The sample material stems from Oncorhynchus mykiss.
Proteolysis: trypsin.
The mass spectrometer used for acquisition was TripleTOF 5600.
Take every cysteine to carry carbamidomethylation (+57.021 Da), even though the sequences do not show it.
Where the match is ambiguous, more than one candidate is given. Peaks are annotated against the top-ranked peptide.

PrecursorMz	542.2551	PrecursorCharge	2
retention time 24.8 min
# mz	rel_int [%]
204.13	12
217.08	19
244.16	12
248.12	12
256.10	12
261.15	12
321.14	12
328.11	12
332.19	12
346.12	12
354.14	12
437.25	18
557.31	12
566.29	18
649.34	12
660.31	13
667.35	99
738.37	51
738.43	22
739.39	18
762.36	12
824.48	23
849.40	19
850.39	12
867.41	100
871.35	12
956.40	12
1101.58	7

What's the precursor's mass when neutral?
Computed: 1082.496 Da. Method: (m/z − 1.00728) × 2.

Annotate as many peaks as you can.
y3 437.25; y4 566.29; y5 667.35; y6 738.37; y7 867.41; b2 217.08; b3 346.12; y7-H2O 849.40; y7-NH3 850.39; b3-H2O 328.11

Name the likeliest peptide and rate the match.
SEEATEVYR
How sure: confident, 99%